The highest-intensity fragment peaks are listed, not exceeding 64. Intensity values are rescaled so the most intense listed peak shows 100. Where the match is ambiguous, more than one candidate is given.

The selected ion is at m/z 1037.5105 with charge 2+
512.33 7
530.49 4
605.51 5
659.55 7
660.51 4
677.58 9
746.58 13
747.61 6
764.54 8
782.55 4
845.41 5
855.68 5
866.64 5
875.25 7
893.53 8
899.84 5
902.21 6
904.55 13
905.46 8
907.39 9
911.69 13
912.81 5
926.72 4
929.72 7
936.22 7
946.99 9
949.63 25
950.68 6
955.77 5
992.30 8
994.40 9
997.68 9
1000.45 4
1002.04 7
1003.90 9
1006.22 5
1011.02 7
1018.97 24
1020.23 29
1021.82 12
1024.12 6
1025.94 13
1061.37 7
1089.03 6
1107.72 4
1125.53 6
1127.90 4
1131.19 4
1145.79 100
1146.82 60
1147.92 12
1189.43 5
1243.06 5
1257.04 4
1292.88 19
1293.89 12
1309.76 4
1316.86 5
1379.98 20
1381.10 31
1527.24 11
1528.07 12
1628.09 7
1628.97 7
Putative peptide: ELGFTFSFPVSQESLNSGK
Confidence: strong
Not ruled out: none
PTMs: none
Monoisotopic mass: 2073.0055 Da
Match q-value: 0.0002
Residues whose order the peaks leave open: E1-F4, T5-F6, P9-V10, S11-E13, S14-K19
Matched peaks:
- 605.51: y6
- 949.63: y9
- 1145.79: y11
- 1292.88: y12
- 1379.98: y13
- 1628.09: y15
- 782.55: b7
- 929.72: b8
- 1127.90: y11-H2O
- 530.49: b5-H2O
- 677.58: b6-H2O
- 764.54: b7-H2O
- 911.69: b8-H2O
- 1107.72: b10-H2O
- 912.81: b8-H2O isotope
- 950.68: y9 isotope
- 1146.82: y11 isotope
- 1293.89: y12 isotope
- 1628.97: y15 isotope

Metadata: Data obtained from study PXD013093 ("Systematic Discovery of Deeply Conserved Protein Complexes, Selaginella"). Species: Selaginella moellendorffii. Sample conditions: run type: fraction series; material: green tissue; extract: native protein extract, size exclusion chromatography; fraction: SEC fraction 03. Proteins were proteolysed with trypsin. The peptides were measured on Orbitrap Fusion Lumos. MS2 resolution: low (0.5 m/z tolerance).